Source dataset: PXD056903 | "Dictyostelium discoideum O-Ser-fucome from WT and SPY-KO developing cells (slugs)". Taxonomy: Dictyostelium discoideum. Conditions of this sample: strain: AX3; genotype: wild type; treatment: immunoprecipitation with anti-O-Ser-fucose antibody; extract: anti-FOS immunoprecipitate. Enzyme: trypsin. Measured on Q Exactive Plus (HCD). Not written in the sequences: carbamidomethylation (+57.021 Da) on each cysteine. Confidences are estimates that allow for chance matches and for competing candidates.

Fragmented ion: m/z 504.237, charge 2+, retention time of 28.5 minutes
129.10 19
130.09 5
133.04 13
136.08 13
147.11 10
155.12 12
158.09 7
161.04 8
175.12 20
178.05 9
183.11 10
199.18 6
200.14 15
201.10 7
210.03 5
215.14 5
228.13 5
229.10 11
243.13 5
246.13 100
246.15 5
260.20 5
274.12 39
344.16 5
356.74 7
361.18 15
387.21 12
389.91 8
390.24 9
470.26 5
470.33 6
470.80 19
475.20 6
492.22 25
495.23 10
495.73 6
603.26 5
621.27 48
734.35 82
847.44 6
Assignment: CLIEMGER, probability 0.99
Mods: only the fixed ones | Intensity explained: 67% | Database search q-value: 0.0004 | Source protein: B box-type domain-containing protein (DDB_G0283255, Q54RD1) | Location: 498-505 | Measured neutral mass: 1006.459 Da | Order not fixed by the main ion series: G6-E7
Fragment annotation: 246.13 a2 | 734.35 y6 | 621.27 y5 | 274.12 b2 | 492.22 y4 | 175.12 y1 | 361.18 y3 | 133.04 a1 | 387.21 b3 | 495.23 precursor-H2O^2 | 158.09 y1-NH3 | 475.20 y4-NH3 | 847.44 y7 | 495.73 precursor-NH3^2 | 603.26 y5-H2O | 344.16 y3-NH3 | 243.13 internal IE | 215.14 internal IE-CO